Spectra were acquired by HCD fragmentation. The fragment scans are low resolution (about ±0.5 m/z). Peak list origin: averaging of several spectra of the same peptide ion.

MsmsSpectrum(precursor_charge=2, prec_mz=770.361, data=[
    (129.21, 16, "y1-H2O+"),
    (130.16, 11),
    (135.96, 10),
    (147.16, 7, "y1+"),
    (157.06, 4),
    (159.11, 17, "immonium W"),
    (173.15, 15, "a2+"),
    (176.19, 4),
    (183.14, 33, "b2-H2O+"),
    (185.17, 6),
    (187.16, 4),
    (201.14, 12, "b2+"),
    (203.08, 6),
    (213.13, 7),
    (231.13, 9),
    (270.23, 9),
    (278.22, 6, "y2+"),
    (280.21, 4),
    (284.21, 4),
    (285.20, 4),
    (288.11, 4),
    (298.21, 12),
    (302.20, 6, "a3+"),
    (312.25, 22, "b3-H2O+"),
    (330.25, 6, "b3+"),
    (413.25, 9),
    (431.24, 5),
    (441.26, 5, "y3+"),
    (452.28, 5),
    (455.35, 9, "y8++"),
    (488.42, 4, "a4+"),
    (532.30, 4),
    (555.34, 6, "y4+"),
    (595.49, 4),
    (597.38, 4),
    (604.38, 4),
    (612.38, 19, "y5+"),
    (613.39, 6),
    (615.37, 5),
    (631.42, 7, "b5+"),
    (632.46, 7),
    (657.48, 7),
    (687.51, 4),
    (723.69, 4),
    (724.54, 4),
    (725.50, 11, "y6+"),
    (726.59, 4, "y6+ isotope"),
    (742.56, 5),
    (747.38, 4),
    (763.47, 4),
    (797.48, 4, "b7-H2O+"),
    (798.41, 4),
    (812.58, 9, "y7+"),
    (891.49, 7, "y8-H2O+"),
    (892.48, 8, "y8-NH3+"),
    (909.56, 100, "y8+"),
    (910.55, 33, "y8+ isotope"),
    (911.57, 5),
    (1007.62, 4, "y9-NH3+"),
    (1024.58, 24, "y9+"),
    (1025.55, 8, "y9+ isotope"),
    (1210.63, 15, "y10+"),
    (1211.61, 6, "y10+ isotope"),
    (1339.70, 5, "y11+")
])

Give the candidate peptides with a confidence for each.
1. VTEWDPSLGNYMK (confidence 0.99)

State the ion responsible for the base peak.
For m/z 909.56, the assignment is y8+: the last 8 residues (PSLGNYMK), charge 1+.

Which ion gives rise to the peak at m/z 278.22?
m/z 278.22: y2+, the last 2 residues (MK), charge 1+.